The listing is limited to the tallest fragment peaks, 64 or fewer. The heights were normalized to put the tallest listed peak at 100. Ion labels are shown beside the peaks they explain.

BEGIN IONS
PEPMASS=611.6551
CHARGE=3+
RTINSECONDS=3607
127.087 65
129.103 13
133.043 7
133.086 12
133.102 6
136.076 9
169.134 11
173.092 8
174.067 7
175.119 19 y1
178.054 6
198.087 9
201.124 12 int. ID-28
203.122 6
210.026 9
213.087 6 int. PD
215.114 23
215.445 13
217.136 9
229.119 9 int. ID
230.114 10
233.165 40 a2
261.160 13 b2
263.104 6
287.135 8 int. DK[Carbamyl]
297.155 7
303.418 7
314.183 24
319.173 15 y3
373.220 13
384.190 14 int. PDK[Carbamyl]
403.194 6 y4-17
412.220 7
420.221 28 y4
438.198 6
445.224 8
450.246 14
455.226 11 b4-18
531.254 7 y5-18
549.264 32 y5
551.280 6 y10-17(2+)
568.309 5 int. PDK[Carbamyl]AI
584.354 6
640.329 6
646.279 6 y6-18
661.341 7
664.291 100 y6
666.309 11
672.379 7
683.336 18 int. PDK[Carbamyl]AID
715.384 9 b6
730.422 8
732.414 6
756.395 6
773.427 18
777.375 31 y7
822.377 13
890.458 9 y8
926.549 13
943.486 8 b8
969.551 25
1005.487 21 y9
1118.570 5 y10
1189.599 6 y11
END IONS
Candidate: FLPDK[Carbamyl]AIDLIDETGSR (prob. 85%)
Molecular formula: C80H129N21O28 | Monoisotopic mass: 1831.9316 Da | Matched intensity: 50% | Taxon: Candidatus Nitrospira | Measured neutral mass: 1831.943 Da | Order not shown by the fragments: F1-L2, P3-K5, G14-S15

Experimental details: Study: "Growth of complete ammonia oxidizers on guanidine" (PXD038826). This one is from Candidatus Nitrospira inopinata. Protease used: trypsin. These are HCD spectra acquired on Q Exactive HF.